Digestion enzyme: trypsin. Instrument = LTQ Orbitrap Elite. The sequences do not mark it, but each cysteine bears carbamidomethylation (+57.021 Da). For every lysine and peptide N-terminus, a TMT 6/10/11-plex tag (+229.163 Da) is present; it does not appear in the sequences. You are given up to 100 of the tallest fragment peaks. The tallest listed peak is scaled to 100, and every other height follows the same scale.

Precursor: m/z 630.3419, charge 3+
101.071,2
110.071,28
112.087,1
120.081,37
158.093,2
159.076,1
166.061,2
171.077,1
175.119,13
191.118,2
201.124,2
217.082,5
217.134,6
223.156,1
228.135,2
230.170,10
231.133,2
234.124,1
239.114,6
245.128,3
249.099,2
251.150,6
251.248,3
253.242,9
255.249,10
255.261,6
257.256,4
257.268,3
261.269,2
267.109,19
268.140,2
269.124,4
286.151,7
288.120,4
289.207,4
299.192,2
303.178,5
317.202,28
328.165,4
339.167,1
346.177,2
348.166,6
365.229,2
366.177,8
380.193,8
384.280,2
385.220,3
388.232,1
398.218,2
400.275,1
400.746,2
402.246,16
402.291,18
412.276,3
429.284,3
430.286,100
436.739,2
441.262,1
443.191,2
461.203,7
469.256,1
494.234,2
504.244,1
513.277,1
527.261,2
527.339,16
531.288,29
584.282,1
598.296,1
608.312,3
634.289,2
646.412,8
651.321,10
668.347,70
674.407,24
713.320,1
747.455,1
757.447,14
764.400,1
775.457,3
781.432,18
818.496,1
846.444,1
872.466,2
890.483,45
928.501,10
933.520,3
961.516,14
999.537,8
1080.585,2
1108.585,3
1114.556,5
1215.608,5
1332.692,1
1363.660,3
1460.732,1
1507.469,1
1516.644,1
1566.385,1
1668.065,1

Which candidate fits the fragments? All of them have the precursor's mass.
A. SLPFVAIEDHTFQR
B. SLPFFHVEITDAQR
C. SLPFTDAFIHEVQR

Option C. b and y ions matched to peaks: 8 for A, 9 for B and 19 for C.

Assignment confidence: 0.99
Annotation: 430.286 b_2; 668.347 y_5; 890.483 b_6; 120.081 immonium F; 531.288 y_4; 317.202 b_1; 110.071 immonium H; 674.407 b_4; 267.109 HE internal; 402.291 a_2; 781.432 y_6; 527.339 b_3; 402.246 y_3; 961.516 b_7; 757.447 b_5-H2O; 175.119 y_1; 928.501 y_7; 230.170 cleaved tag; 651.321 y_5-NH3; 380.193 IHE internal; 646.412 a_4; 366.177 HEV internal; 999.537 y_8; 461.203 PFTD internal; 286.151 y_2-NH3; 251.150 IH internal; 239.114 HE-CO internal; 348.166 HEV-H2O internal; 217.134 PF-CO internal; 217.082 TD internal; 303.178 y_2; 1215.608 y_10; 1114.556 y_9; 328.165 PFT-H2O internal; 289.207 a_1; 288.120 TDA internal; 933.520 a_7; 412.276 b_2-H2O; 245.128 PF internal; 1108.585 b_8; 775.457 b_5; 385.220 y_3-NH3; 608.312 y_10^2; 398.218 FIH internal; 494.234 HEVQ internal; 249.099 HE-H2O internal; 872.466 b_6-H2O; 228.135 VQ internal; 158.093 y_1-NH3; 527.261 FIHE internal; 346.177 PFT internal; 101.071 immonium Q; 513.277 y_4-H2O; 469.256 AFIH internal; 112.087 immonium R-NH3; 764.400 y_6-NH3; 223.156 IH-CO internal